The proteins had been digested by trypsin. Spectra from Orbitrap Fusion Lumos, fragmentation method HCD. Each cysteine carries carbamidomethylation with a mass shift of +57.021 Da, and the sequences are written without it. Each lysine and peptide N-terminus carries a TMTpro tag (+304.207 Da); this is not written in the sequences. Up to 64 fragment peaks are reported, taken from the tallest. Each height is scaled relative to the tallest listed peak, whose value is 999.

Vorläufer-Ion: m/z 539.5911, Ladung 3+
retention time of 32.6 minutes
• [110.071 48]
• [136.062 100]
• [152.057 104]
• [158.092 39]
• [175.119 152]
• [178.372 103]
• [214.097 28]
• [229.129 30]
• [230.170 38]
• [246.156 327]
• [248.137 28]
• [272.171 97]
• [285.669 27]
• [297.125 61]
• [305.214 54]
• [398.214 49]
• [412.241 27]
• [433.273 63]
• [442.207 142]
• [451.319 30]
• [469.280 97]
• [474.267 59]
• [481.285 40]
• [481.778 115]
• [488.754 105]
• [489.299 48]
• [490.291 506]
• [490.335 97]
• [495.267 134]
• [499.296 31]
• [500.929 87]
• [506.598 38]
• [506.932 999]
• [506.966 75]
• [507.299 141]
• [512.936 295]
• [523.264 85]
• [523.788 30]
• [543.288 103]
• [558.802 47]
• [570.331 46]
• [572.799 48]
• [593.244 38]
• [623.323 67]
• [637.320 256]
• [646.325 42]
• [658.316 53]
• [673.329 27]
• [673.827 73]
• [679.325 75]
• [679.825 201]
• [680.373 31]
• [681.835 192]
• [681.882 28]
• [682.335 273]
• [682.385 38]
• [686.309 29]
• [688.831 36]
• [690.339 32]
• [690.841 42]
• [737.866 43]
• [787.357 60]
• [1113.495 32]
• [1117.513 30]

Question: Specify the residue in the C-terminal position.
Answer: Arginine, written R.

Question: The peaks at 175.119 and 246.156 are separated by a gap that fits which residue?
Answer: The match is alanine (A): gap 71.037, residue mass 71.037.

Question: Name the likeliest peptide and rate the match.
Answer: PSSREDS(ph)VEAR
Certainty: almost certain, 99%

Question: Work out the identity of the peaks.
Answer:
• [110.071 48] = ?
• [136.062 100] = ?
• [152.057 104] = ?
• [158.092 39] = y1-NH3
• [175.119 152] = y1
• [178.372 103] = ?
• [214.097 28] = ?
• [229.129 30] = y2-NH3
• [230.170 38] = ?
• [246.156 327] = y2
• [248.137 28] = ?
• [272.171 97] = ?
• [285.669 27] = ?
• [297.125 61] = ?
• [305.214 54] = cleaved tag
• [398.214 49] = ?
• [412.241 27] = ?
• [433.273 63] = ?
• [442.207 142] = ?
• [451.319 30] = ?
• [469.280 97] = ?
• [474.267 59] = y4
• [481.285 40] = ?
• [481.778 115] = ?
• [488.754 105] = b6++
• [489.299 48] = b2
• [490.291 506] = ?
• [490.335 97] = ?
• [495.267 134] = ?
• [499.296 31] = ?
• [500.929 87] = ?
• [506.598 38] = ?
• [506.932 999] = precursor-H3PO4+++
• [506.966 75] = ?
• [507.299 141] = ?
• [512.936 295] = ?
• [523.264 85] = b7-H3PO4++
• [523.788 30] = ?
• [543.288 103] = y5-H3PO4
• [558.802 47] = ?
• [570.331 46] = ?
• [572.799 48] = b8-H3PO4++
• [593.244 38] = ?
• [623.323 67] = ?
• [637.320 256] = b9-H3PO4++
• [646.325 42] = ?
• [658.316 53] = y6-H3PO4
• [673.329 27] = ?
• [673.827 73] = ?
• [679.325 75] = ?
• [679.825 201] = ?
• [680.373 31] = ?
• [681.835 192] = ?
• [681.882 28] = ?
• [682.335 273] = ?
• [682.385 38] = ?
• [686.309 29] = b9++
• [688.831 36] = ?
• [690.339 32] = ?
• [690.841 42] = ?
• [737.866 43] = ?
• [787.357 60] = y7-H3PO4
• [1113.495 32] = ?
• [1117.513 30] = y10-H3PO4

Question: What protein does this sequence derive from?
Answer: Chromogranin-A (Chga, P26339), residues 408 to 418.

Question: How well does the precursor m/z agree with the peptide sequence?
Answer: Theoretical m/z 539.5915; mass error -0.8 ppm.

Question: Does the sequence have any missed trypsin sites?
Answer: Total missed: 1 (after R4).

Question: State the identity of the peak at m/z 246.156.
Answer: mz=246.156; ion=y2; description=the last 2 residues (AR), charge 1+